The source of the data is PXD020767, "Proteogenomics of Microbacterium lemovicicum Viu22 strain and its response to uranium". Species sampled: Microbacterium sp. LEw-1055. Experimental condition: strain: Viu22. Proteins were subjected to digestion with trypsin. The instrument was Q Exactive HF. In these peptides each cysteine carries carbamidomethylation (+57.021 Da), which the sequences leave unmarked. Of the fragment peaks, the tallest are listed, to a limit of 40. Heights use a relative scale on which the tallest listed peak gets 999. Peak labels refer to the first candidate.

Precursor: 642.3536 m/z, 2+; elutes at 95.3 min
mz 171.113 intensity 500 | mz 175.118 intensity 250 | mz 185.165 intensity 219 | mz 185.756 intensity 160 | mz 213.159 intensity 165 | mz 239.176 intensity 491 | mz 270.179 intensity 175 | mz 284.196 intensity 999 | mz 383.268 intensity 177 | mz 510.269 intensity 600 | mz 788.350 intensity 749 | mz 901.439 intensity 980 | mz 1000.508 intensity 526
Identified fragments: 171.113 [b2], 175.118 [y1], 185.165 [internal LV-CO], 213.159 [internal LV], 270.179 [internal GLV], 284.196 [b3], 383.268 [b4], 510.269 [y4], 788.350 [y6], 901.439 [y7], 1000.508 [y8]
Hits:
1. IGLVIYDTFSR, 99%
Mods: none | Calculated monoisotopic mass: 1282.6921 Da | Precursor mass error: +0.4 ppm | Intensity explained: 89% | Bonds covered: 6 of 10 | Measured neutral mass: 1282.693 Da | Stretches of unproven order: I1-G2, Y6-D7, T8-S10